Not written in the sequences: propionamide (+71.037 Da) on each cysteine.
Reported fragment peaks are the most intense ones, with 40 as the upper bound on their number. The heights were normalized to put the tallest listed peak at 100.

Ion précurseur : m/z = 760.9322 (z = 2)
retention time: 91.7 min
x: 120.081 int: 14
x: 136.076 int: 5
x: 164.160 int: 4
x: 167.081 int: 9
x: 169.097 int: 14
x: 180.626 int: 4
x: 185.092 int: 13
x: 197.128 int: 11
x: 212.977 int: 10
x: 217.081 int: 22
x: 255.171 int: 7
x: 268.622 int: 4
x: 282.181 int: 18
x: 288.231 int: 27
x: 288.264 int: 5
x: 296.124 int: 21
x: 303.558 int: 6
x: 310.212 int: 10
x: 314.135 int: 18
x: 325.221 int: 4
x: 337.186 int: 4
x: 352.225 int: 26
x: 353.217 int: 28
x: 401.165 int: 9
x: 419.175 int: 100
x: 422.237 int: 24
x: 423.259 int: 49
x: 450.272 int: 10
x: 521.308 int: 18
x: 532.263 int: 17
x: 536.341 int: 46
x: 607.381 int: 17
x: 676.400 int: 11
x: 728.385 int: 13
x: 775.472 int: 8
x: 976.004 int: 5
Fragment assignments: y4 (419.175), y5 (532.263), y7 (728.385), b2 (255.171), b3 (352.225), b4 (423.259), b5 (536.341), b6 (607.381), y2-H2O (217.081), y4-H2O (401.165), b7-H2O (676.400), b8-H2O (775.472), internal PS-H2O (167.081), internal PA (169.097), internal PS (185.092), internal VP (197.128), internal LPA (282.181), internal PSE-H2O (296.124), internal PVL (310.212), internal PSE (314.135), internal PALA (353.217)
Best candidate: [+27.9949]-LLPALASVPVLPSES
Confidence in the match: 0.90
Elemental formula: C70H117N15O22 | Precursor error: +0.1 ppm | Matched intensity: 76% | Cleavages seen: 8 of 14 | Source protein: N-acyl-aliphatic-L-amino acid amidohydrolase (ACY1, F1MR63) | Protein positions: 411-425

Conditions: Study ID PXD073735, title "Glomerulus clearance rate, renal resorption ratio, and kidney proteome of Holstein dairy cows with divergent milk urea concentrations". This sample is of Bos taurus origin. Recorded for this sample: strain: German Holstein; material: kidney cortex and medulla; medium: total mixed ration, 15% crude protein. Peptides were generated by digestion with trypsin. The spectra were recorded on Q Exactive HF.